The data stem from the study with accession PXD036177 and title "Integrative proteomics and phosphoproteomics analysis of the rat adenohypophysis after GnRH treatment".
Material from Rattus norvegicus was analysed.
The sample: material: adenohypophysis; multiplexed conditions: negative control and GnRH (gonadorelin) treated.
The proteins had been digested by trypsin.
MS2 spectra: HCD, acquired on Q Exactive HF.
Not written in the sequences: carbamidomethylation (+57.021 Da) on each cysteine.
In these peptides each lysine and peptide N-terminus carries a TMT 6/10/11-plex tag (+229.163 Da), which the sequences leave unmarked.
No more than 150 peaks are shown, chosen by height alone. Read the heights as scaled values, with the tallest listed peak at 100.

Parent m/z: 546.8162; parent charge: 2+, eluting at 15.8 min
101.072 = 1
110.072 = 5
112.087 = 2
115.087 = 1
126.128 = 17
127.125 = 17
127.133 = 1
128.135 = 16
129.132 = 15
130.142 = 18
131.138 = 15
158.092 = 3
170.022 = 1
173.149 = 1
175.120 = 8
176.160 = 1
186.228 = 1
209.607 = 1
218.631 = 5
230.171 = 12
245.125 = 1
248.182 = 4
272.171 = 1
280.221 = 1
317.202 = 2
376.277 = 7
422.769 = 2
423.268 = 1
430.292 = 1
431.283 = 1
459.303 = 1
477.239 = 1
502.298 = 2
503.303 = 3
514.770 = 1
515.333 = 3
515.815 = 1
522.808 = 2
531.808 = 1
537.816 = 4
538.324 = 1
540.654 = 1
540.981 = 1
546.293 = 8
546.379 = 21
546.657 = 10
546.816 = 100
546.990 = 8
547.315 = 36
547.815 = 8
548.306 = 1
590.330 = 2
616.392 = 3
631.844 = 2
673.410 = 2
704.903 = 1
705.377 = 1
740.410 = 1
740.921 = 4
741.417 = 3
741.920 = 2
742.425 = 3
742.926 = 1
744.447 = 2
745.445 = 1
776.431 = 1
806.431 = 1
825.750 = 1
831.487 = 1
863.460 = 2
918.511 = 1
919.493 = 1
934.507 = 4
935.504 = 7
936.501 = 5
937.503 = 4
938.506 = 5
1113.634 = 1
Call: SSVIGASSR (0.99)
Mods: only the fixed ones
Theoretical neutral mass: 1091.6138 Da
Mass error: +3.7 ppm
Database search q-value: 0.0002
Protein: Phosducin-like protein (Pdcl, Q63737)
Residues: 219-227
Precursor neutral mass: 1091.618 Da
Fragment annotation:
546.816 p^2+
547.315 p^2+ isotope
130.142 reporter ion
126.128 reporter ion
127.125 reporter ion
128.135 reporter ion
129.132 reporter ion
131.138 reporter ion
230.171 whole tag
175.120 y1
547.815 p^2+ 2nd isotope
537.816 p-H2O^2+
503.303 b3
616.392 b4
158.092 y1-NH3
317.202 b1
673.410 b5
112.087 immonium R-NH3
744.447 b6
590.330 y6
245.125 y2-NH3
831.487 b7
776.431 y8
477.239 y5
745.445 b6 isotope
127.133 reporter ion
918.511 b8